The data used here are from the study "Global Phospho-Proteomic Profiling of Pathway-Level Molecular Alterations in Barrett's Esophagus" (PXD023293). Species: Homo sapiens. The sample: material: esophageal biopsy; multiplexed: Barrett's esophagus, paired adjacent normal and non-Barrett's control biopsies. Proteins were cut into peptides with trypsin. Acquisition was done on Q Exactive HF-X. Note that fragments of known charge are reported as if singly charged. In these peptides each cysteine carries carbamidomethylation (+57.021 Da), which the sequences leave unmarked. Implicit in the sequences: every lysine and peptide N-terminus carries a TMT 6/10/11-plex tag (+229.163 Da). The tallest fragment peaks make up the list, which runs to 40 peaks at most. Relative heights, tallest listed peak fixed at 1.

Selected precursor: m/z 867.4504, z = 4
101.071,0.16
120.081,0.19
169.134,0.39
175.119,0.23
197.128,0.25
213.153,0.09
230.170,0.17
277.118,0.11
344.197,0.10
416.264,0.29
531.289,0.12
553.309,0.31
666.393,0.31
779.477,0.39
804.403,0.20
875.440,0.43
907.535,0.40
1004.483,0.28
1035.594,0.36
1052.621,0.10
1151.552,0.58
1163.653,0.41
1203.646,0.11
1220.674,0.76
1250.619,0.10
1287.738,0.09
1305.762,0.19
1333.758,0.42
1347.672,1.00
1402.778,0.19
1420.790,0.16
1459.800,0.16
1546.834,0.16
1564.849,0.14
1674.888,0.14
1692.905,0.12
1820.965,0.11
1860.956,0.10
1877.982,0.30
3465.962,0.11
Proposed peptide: WHLLQQQGLSGSQQGLEPVFEACLDQLR
How sure: 0.95
Other possibilities: none
Mass error: +1.7 ppm; Share of listed intensity explained: 96%; Bonds covered: 22 of 27; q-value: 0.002; Protein's organism: Homo sapiens; Order taken from the database: W1-H2, G11-S12, L16-E17, C23-L24, Q26-L27
Fragment ions: imm(Q) at 101.071 | imm(F) at 120.081 | internal PV-CO at 169.134 | y1 at 175.119 | internal PV at 197.128 | whole tag at 230.170 | internal FE at 277.118 | internal PVF at 344.197 | y3 at 416.264 | y4 at 531.289 | b2 at 553.309 | b3 at 666.393 | b4 at 779.477 | y6 at 804.403 | y7 at 875.440 | b5 at 907.535 | y8 at 1004.483 | b6 at 1035.594 | y9 at 1151.552 | b7 at 1163.653 | b8-NH3 at 1203.646 | b8 at 1220.674 | y10 at 1250.619 | a9 at 1305.762 | b9 at 1333.758 | y11 at 1347.672 | b10-H2O at 1402.778 | b10 at 1420.790 | b11-H2O at 1459.800 | b12-H2O at 1546.834 | b12 at 1564.849 | b13-H2O at 1674.888 | b13 at 1692.905 | b14 at 1820.965 | b15-NH3 at 1860.956 | b15 at 1877.982